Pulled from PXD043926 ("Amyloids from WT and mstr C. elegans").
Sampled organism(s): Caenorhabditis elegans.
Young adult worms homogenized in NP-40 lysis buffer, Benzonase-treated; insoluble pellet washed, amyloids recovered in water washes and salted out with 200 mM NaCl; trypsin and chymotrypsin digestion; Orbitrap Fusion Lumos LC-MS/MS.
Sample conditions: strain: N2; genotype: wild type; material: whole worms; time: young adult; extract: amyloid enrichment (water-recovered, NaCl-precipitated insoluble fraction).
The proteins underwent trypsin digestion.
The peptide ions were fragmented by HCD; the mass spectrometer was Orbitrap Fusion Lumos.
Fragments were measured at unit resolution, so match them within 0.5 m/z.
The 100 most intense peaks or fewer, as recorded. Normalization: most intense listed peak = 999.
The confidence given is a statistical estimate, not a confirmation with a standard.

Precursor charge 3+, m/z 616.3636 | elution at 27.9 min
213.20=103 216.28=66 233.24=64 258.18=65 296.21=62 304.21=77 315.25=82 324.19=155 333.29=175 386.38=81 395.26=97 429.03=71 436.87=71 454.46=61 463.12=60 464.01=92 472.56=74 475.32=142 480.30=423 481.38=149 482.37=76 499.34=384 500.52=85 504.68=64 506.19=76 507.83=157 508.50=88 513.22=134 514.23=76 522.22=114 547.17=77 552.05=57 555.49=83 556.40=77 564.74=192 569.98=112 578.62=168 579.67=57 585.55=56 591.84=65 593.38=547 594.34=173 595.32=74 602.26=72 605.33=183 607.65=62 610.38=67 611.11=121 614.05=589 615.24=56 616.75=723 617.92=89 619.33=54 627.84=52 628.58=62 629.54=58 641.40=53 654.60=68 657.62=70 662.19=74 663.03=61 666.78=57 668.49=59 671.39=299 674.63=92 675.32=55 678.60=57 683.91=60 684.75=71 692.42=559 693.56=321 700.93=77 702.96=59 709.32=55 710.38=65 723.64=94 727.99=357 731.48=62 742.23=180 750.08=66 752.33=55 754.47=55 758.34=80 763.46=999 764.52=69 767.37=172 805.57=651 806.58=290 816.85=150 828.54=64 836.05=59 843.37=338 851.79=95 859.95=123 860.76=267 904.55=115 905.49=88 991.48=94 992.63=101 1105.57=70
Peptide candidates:
1. KSVAIDKNSVLVLFGTR (secure)
Modifications: none
Molecular formula: C83H143N23O24
Calculated monoisotopic mass: 1846.0676 Da
Precursor error: +0.7 ppm
Matched intensity: 34%
Bond coverage: 13 of 16
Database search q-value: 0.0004
Protein match: Histidine phosphatase family protein (acp-6, Q9GUF2)
Residues: 22-38
Labelled peaks:
216.28: b2
258.18: y2-H2O
315.25: b3
333.29: y3
480.30: y4
499.34: b5
500.52: b5 iso1
522.22: b10 2+
578.62: b11 2+
593.38: y5
594.34: y5 iso1
692.42: y6
693.56: y6 iso1
731.48: y13 2+
767.37: y14 2+
805.57: y7
806.58: y7 iso1
816.85: y15 2+
859.95: y16 2+
904.55: y8
991.48: y9
1105.57: y10